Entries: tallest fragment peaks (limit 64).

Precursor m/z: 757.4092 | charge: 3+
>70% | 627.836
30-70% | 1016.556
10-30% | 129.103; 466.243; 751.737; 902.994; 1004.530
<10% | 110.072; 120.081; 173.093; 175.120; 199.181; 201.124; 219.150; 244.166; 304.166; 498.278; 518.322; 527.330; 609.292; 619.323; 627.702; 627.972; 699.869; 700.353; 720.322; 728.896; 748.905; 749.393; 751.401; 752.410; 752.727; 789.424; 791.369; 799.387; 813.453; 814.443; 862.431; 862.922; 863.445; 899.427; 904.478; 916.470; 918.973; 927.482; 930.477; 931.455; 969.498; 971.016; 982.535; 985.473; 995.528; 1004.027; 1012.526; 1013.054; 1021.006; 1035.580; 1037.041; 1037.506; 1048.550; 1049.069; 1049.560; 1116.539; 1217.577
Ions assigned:
- 175.120: y1 +R
- 466.243: y3 +YQ
- 985.473: y7
- 627.836: y9^2+ +LR
- 927.482: y14^2+
- 1012.526: y16^2+ +GI
- 304.166: b3 +FVG
- 1016.556: b9
- 902.994: b15^2+
- 1048.550: b17^2+ +YQ
- 619.323: y9-17^2+
- 862.431: y13-17^2+
- 918.973: y14-17^2+
- 1004.027: y16-17^2+
- 219.150: a2
- 751.401: precursor-18^3+
- 751.737: precursor-17^3+
- 120.081: Imm-F
- 1004.530: y16-17^2+ isotope
Best candidate: FVGILTNRDLRFEKDYQR (confidence 0.90)
Modifications: none
Chemical formula: C102H160N30O29
Theoretical neutral mass: 2269.1967 Da
Intensity explained: 61%
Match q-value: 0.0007
Species: Acididesulfobacillus acetoxydans

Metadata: Taxon: Acididesulfobacillus acetoxydans. The digestion used trypsin. Data were collected with HCD fragmentation on Orbitrap Exploris 480.